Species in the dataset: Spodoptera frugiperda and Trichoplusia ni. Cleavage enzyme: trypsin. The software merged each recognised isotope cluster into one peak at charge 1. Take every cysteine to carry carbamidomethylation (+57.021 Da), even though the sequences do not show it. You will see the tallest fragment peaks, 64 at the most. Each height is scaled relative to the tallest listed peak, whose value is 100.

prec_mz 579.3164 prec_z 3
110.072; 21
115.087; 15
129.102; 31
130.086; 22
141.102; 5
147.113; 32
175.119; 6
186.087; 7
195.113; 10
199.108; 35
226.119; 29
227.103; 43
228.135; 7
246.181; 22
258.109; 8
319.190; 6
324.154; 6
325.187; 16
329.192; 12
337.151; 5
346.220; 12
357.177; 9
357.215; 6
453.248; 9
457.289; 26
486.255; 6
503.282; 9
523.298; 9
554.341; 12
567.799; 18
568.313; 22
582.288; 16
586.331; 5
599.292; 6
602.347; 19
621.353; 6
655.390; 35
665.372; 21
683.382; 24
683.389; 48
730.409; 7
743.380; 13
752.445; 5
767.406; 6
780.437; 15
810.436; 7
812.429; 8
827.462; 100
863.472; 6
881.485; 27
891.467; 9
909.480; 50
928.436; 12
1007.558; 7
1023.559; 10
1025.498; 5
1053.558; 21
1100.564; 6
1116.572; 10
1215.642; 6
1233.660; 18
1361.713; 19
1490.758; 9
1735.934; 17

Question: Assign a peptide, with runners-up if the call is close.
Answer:
#1 RATKPEPEPQVQEVK (0.99)

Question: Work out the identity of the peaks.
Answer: 129.102 y1-H2O | 130.086 y1-NH3 | 147.113 y1 | 199.108 int. PE-CO | 226.119 int. PQ | 227.103 int. PE | 228.135 int. QV | 246.181 y2 | 258.109 int. QE | 324.154 int. PEP | 325.187 int. PQV | 329.192 b3 | 357.177 int. VQE | 357.215 y3-H2O | 453.248 int. PQVQ | 457.289 b4 | 486.255 y4-NH3 | 503.282 y4 | 554.341 b5 | 567.799 b10++ | 582.288 int. PQVQE | 602.347 y5 | 655.390 a6 | 665.372 b6-H2O | 683.382 b6 | 730.409 y6 | 752.445 a7 | 780.437 b7 | 810.436 y7-NH3 | 827.462 y7 | 881.485 a8 | 891.467 b8-H2O | 909.480 b8 | 1053.558 y9 | 1116.572 b10-H2O | 1215.642 b11-H2O | 1233.660 b11 | 1361.713 b12 | 1490.758 b13 | 1735.934 prec

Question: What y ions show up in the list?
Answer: y1, y2, y4, y5, y6, y7 and y9.

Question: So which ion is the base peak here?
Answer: For m/z 827.462, the assignment is y7: the last 7 residues (PQVQEVK), charge 1+.

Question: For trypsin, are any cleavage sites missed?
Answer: No cut occurred after R1, so the count is 1.

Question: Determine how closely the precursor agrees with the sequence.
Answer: Calc. m/z 579.3161, error +0.5 ppm.